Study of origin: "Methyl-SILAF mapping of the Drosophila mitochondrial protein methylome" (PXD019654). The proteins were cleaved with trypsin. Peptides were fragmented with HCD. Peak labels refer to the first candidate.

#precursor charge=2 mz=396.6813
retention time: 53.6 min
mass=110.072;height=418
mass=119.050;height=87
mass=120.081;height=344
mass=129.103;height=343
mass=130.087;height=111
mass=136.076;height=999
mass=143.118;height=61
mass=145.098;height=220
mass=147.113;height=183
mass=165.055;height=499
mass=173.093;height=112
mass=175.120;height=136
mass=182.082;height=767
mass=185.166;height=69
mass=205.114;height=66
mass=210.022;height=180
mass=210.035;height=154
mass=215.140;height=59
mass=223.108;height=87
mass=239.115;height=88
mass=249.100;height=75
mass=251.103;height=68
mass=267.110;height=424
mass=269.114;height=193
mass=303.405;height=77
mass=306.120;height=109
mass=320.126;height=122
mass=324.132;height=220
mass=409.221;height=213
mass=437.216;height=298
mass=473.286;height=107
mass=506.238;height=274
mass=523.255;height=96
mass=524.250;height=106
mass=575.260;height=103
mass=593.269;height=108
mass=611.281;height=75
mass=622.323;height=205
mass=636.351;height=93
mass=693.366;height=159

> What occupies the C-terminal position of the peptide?
Tyrosine (Y)

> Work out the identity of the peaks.
182.082 [y1 +Y] | 269.114 [y2 +S] | 267.110 [b2 +HE] | 324.132 [b3 +G] | 437.216 [b4 +I] | 524.250 [b5 +S] | 611.281 [b6 +S] | 251.103 [y2-H2O] | 249.100 [b2-H2O] | 306.120 [b3-H2O] | 506.238 [b5-H2O] | 593.269 [b6-H2O] | 239.115 [a2] | 409.221 [a4] | 110.072 [H immonium] | 136.076 [Y immonium]

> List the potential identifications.
HEGISSY
Estimated confidence: 98%